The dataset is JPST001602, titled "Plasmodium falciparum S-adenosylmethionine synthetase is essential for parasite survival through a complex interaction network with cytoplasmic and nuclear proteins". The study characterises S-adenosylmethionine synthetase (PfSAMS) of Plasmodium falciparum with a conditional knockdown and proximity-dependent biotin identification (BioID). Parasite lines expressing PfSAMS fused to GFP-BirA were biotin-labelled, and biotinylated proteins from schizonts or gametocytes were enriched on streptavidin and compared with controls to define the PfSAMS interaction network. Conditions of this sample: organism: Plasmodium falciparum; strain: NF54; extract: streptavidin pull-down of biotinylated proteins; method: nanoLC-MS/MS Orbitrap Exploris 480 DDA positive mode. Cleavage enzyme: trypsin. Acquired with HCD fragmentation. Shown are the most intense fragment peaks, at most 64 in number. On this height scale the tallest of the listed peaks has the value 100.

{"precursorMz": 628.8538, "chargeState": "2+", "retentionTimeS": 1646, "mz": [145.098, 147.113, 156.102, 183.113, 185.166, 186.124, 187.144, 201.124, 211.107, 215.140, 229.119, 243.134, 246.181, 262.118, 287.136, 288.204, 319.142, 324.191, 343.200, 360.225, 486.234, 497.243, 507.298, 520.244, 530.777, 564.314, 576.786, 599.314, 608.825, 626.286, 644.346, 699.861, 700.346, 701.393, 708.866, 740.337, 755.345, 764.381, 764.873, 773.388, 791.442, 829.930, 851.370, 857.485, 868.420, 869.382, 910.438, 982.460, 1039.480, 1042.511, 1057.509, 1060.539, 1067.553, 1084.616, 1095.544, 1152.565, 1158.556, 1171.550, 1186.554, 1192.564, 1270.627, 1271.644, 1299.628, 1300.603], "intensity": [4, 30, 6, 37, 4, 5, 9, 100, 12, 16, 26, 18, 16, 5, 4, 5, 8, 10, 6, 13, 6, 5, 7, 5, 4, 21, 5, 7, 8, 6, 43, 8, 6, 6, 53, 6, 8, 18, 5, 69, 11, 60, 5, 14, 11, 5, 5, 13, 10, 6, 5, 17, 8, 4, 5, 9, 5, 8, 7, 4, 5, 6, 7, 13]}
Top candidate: TAGGIGVAVQDIR
Confidence: highly likely, 90%
Alternatives: none in contention
Formula: C53H93N17O18
Precursor error: +3.7 ppm
Share of listed intensity explained: 4%
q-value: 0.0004
Measured neutral mass: 1255.693 Da
What each peak is: 857.49 y8; 701.39 y6; 288.20 y2; 287.14 b4; 145.10 a2; 1084.62 y11